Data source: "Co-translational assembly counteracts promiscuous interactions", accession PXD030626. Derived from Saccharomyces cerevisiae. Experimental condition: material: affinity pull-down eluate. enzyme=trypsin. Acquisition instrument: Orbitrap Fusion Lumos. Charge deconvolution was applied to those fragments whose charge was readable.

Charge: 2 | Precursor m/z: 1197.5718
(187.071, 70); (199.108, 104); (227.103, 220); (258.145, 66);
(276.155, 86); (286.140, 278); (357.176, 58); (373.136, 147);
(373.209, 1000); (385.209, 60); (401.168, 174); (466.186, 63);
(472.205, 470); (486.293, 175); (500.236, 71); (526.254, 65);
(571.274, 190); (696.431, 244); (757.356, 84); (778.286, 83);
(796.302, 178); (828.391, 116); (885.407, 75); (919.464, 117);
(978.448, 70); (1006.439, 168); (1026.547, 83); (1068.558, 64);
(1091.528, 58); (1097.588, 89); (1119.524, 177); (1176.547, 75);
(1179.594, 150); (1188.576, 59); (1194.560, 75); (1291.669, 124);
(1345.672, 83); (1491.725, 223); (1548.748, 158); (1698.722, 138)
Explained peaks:
y2 +EK	276.16
y3 +P	373.21
y4 +L	486.29
y6 +PL	696.43
y9 +SEN	1026.55
y10 +A	1097.59
y12 +GH	1291.67
b2 +AD	187.07
b3 +V	286.14
b4 +D	401.17
b5 +A	472.21
b6 +V	571.27
b7 +W	757.36
b8 +A	828.39
b9 +G	885.41
b16	1698.72
y13-H2O	1491.73
y14-H2O	1548.75
a3	258.15
precursor-H2O++	1188.58
int PE-CO	199.11
int PE	227.10
int VDAV	385.21
Match: ADVDAVWAGW[+31.9898]GHASENPLLPEK
Confidence: high, 90%
Runners-up: -
Mass error: +0.1 ppm
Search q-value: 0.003
Measured neutral mass: 2393.129 Da
Stretches of unproven order: A1-D2, G11-H12, S14-N16, P17-L18, E21-K22